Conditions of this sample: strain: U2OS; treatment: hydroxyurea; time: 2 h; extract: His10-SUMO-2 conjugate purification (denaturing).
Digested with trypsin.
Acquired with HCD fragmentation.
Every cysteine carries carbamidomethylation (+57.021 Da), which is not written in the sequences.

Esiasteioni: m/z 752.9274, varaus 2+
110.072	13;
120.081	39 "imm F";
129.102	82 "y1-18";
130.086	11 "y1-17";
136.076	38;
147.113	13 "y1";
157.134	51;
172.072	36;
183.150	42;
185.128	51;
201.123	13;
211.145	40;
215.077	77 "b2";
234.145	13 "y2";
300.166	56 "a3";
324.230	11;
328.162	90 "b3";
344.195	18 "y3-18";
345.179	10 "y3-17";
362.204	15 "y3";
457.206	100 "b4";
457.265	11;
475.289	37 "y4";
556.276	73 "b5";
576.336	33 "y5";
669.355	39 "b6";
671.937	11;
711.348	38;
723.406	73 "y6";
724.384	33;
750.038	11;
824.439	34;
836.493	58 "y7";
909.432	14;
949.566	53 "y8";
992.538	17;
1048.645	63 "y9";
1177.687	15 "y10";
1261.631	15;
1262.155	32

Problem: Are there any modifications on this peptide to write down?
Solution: Yes, the following: carbamylation on the N-terminus.

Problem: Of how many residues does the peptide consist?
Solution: It has 13 residues.

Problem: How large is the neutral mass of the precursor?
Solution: In daltons, 1503.840, from (m/z − 1.00728) × 2.

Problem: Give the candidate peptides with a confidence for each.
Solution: [+43.0058]-GNLEVLLFTIQSK
Estimated confidence: good
Other contenders: none